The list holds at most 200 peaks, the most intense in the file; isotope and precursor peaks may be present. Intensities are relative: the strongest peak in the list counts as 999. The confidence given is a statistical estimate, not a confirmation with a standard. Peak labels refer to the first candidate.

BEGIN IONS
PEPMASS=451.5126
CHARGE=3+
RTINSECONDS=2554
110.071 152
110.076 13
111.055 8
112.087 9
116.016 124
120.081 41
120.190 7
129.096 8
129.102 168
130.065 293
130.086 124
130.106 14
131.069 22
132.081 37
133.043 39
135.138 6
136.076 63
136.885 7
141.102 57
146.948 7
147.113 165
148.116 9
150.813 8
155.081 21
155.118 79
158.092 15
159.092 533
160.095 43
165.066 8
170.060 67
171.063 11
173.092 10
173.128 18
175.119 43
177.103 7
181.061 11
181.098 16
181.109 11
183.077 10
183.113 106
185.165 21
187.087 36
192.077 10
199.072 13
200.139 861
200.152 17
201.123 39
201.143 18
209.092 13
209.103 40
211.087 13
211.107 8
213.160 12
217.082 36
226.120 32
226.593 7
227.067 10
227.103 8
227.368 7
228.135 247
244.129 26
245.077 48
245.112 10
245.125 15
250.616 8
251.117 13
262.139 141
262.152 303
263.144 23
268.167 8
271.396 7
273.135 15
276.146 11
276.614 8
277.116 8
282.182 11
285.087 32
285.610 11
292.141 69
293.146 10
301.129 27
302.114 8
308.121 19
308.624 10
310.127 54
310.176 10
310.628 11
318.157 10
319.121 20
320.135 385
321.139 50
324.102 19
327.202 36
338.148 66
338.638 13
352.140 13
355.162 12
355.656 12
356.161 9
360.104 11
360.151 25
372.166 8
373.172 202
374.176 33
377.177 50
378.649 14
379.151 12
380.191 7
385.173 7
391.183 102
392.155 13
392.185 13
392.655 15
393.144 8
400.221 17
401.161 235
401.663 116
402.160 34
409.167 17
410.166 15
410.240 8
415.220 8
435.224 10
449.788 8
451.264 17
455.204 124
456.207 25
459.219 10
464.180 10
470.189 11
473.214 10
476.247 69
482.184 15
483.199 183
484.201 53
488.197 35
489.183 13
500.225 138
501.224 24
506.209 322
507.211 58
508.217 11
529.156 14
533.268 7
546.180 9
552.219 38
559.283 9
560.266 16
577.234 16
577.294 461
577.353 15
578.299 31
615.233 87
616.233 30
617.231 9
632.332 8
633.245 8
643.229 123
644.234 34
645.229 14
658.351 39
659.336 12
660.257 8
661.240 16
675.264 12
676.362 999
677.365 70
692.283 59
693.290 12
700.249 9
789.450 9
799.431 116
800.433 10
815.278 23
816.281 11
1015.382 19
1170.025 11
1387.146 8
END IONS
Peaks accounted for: imm W (159.092), b3-H2O+ (320.135), y4+ (506.209), y3-H2O+ (373.172), b4-H2O+ (483.199), y1-H2O+ (129.102), y1+ (147.113), imm H (110.071), y2+ (262.139), y1-NH3+ (130.086), b5-H2O+ (643.229), y3+ (391.183), b3+ (338.148), imm Y (136.076), y5+ (692.283), y4+ 13C (507.211), b4-H2O+ 13C (484.201), b3-H2O+ 13C (321.139), imm W 13C (160.095), imm C(cam) (133.043), y3-H2O++ (187.087), y4-H2O+ (488.197), b5-H2O+ 13C (644.234), y3-H2O+ 13C (374.176), y2-H2O+ (244.129), y2+ 13C (263.144), y7+ (1015.382), b5+ (661.240), y1-H2O+ 13C (130.106), y4-NH3+ (489.183), y3+ 13C (392.185), y5+ 13C (693.290), y5-NH3+ (675.264), internal-DED (360.104), y4+ 13C2 (508.217), a2+ (173.092), y2-NH3+ (245.112), b2-H2O+ (183.077), y1+ 13C (148.116), internal-WDED (546.180), internal-AHY (372.166), a5+ (633.245)
Proposed sequence: EAHYC(+57.02)WDEDK - 99%
Modified residues: carbamidomethylation on C5
Molecular formula: C58H77N15O21S
Calculated monoisotopic mass: 1351.5139 Da
Precursor mass error: +1.5 ppm
Intensity explained: 34%
Bonds covered: 6 of 9
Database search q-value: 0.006
Taxon: Dehalobacter restrictus
Neutral mass: 1351.516 Da
Stretches of unproven order: E1-H3, Y4-C5

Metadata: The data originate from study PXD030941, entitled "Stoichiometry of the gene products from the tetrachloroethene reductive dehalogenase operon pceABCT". The sample derives from Dehalobacter restrictus. Digestion: trypsin. For these measurements the instrument was Orbitrap Exploris 480 and fragmentation was done by HCD.